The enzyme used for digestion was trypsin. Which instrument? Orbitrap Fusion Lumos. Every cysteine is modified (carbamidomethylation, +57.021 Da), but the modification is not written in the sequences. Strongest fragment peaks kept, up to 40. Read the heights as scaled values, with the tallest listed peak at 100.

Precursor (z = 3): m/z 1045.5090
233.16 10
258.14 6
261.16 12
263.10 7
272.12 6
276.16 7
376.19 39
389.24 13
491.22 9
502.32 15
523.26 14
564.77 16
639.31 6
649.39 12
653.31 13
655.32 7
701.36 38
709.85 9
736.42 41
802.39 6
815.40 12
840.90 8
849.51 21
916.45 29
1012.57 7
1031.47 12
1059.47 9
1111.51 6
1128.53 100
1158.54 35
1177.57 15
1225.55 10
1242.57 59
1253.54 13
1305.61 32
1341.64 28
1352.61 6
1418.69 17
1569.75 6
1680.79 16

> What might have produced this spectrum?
{"TSTVDPHSSFVFLFDIVNPDTNPLDSNR": "99%"}

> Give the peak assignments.
FL-CO internal 233.16 | FL internal 261.16 | FD internal 263.10 | b3-H2O+ 272.12 | y3+ 376.19 | y4+ 491.22 | FLFD internal 523.26 | y10++ 564.77 | b12++ 653.31 | PHSSFV internal 655.32 | y6+ 701.36 | b13++ 709.85 | y7+ 815.40 | b15++ 840.90 | y8+ 916.45 | y9+ 1031.47 | b10+ 1059.47 | y10-NH3+ 1111.51 | y10+ 1128.53 | b11+ 1158.54 | y11-NH3+ 1225.55 | y11+ 1242.57 | b12+ 1305.61 | y12+ 1341.64 | b13+ 1418.69 | y14+ 1569.75 | b15+ 1680.79

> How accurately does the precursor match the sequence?
With a calculated m/z of 1045.5070, the error comes to +1.9 ppm.

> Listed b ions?
b10, b11, b12, b13 and b15.